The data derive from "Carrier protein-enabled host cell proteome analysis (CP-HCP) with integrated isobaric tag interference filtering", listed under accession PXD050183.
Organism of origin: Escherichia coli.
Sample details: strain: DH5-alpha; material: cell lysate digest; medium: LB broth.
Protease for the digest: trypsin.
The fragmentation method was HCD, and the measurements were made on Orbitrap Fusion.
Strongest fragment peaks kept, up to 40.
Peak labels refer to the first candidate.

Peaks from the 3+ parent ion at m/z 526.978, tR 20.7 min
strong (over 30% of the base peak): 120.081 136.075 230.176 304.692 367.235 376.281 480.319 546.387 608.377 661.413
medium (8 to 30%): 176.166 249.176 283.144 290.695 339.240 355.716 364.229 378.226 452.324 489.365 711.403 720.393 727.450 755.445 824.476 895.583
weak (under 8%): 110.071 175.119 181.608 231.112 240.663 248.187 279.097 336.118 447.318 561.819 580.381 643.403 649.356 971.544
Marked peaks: y1 376.28; y2 489.37; y3 546.39; y4 661.41; y5 824.48; y6 971.54; b1 367.24; b2 480.32; b2++ 240.66; b3 608.38; b3++ 304.69; b4 755.45; b4++ 378.23; y4-H2O 643.40; a1 339.24; a2 452.32; a3 580.38; a4 727.45; H immonium 110.07; F immonium 120.08; Y immonium 136.08
Match: (tmt)-HIQFYDGIK(tmt)
Posterior probability: 0.99
Mods: a TMT 6/10/11-plex tag on the N-terminus and a TMT 6/10/11-plex tag on K9 | Protein match: Ribonucleoside-diphosphate reductase 1 subunit alpha (nrdA, P00452) | Protein's organism: Escherichia coli | Specificity: one end was not made by the enzyme